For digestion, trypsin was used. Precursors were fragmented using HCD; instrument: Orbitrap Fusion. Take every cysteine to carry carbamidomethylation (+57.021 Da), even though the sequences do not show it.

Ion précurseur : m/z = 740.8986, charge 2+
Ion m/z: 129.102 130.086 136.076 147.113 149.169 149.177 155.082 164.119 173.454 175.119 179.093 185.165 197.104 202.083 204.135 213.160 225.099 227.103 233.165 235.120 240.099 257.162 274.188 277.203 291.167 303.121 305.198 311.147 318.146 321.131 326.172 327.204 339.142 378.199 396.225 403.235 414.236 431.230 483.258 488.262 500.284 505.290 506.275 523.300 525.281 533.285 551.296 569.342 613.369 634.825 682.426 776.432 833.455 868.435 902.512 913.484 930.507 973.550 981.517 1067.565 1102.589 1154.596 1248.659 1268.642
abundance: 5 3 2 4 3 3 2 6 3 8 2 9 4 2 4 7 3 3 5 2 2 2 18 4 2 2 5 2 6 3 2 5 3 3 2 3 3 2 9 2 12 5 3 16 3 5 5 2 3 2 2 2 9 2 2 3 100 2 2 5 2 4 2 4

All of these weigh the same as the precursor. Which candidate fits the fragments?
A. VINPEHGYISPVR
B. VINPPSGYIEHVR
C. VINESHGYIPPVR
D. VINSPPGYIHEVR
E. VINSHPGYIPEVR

Answer: E, VINSHPGYIPEVR.

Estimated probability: 99%
Peaks accounted for:
| m/z | ion |
|---|---|
| 136.076 | Y immonium |
| 155.082 | internal PG |
| 175.119 | y1 |
| 185.165 | a2 |
| 197.104 | internal SH-CO |
| 202.083 | internal NS |
| 213.160 | b2 |
| 225.099 | internal SH |
| 227.103 | internal PE |
| 235.120 | internal HP |
| 257.162 | y2-NH3 |
| 274.188 | y2 |
| 318.146 | internal PGY |
| 321.131 | internal NSH-H2O |
| 326.172 | internal PEV |
| 327.204 | b3 |
| 339.142 | internal NSH |
| 396.225 | b4-H2O |
| 403.235 | y3 |
| 414.236 | b4 |
| 431.230 | internal PGYI |
| 483.258 | y4-NH3 |
| 500.284 | y4 |
| 523.300 | a5 |
| 525.281 | y9-H2O²⁺ |
| 533.285 | b5-H2O |
| 551.296 | b5 |
| 613.369 | y5 |
| 634.825 | y11²⁺ |
| 776.432 | y6 |
| 833.455 | y7 |
| 868.435 | b8 |
| 913.484 | y8-NH3 |
| 930.507 | y8 |
| 981.517 | b9 |
| 1067.565 | y9 |
| 1154.596 | y10 |
| 1268.642 | y11 |
Probable co-eluting peptide: GRIIEIYGAESSGK [z=2] - y1 147.113, y2 204.135, y3 291.167, y4 378.199, b5 569.342, b6 682.426, b8 902.512, b9 973.550, b10 1102.589